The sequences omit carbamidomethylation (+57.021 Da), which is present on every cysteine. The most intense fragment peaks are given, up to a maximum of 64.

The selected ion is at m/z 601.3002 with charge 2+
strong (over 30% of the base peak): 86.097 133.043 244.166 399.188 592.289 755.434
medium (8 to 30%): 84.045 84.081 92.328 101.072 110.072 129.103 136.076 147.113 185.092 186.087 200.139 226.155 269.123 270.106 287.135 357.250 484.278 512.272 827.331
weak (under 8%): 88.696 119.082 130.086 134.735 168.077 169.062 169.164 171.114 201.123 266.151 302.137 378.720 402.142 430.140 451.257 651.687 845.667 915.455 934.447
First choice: QGTCPSVDIPK
Estimated probability: 0.99
PTMs: only the fixed ones; Calculated mass: 1200.5809 Da; Precursor mass error: +4.1 ppm; Share of listed intensity explained: 84%; Taxon: Mus musculus; Observed mass: 1200.586 Da; Order not shown by the fragments: Q1-G2, P5-D8
Annotated peaks: 244.166 = y2 | 755.434 = y7 | 86.097 = imm(L/I) | 399.188 = int. PSVD | 133.043 = imm(C(cam)) | 592.289 = prec-H2O++ | 827.331 = b8-H2O | 147.113 = y1 | 129.103 = y1-H2O | 269.123 = b3-H2O | 84.045 = imm(Q-NH3) | 226.155 = y2-H2O | 84.081 = imm(K-NH3) | 512.272 = int. PSVDI | 287.135 = b3 | 101.072 = a1 | 185.092 = int. PS | 357.250 = y3 | 270.106 = b3-NH3 | 186.087 = b2 | 130.086 = y1-NH3 | 168.077 = b2-H2O | 915.455 = y8 | 302.137 = int. SVD | 430.140 = b4-NH3 | 169.062 = b2-NH3

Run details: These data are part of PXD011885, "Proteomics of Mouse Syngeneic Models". This one is from Mus musculus. The sample: strain: 4T1; tumor type: breast cancer; extract: membrane-enriched fraction. Proteolytic enzyme: trypsin. The instrument in this experiment was Q Exactive; ions were fragmented by HCD.